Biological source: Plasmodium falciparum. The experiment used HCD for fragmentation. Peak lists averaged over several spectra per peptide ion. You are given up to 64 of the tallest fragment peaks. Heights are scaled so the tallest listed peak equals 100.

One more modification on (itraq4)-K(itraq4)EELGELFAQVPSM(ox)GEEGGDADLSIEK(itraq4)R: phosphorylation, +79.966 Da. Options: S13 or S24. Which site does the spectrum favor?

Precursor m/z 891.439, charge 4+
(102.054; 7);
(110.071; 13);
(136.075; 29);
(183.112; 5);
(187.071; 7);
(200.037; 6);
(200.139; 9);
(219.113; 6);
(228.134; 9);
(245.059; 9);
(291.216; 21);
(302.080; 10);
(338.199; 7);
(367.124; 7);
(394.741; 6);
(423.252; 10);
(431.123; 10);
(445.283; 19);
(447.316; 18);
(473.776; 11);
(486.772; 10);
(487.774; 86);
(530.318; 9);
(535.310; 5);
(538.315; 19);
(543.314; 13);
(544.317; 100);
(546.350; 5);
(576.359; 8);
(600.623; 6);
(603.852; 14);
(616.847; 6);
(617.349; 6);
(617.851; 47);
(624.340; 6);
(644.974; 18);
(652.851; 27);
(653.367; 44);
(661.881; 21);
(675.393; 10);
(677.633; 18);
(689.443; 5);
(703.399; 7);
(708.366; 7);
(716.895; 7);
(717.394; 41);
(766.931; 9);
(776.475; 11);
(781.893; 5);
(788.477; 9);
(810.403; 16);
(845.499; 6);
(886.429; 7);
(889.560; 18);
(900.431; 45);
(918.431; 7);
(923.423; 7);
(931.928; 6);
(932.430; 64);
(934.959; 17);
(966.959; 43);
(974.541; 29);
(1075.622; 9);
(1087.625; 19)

y6++ at 445.283, y8++ at 538.315 and y11++ at 652.851 can be matched with the modification on S13, but not with it on S24. Result: site S13, (itraq4)-K(itraq4)EELGELFAQVPS(ph)M(ox)GEEGGDADLSIEK(itraq4)R.

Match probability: 99%
Fragment annotation: y2 447.316, y3 576.359, y4 689.443, y5 776.475, y6 889.560, y6++ 445.283, y8 1075.622, y8++ 538.315, y10++ 624.340, y11++ 652.851, y13++ 781.893, y14++ 810.403, y17+++ 677.633, b2 546.350, b3 675.393, b3++ 338.199, b4 788.477, b4++ 394.741, b5 845.499, b5++ 423.252, b6 974.541, b6++ 487.774, b7 1087.625, b7++ 544.317, b8++ 617.851, b9++ 653.367, b10++ 717.394, b11++ 766.931, y16-H3PO4++ 918.431, y17-H3PO4++ 966.959, b7-H2O++ 535.310, int. GE 187.071, int. QV-CO 200.139, int. FA 219.113, int. QV 228.134, immonium E 102.054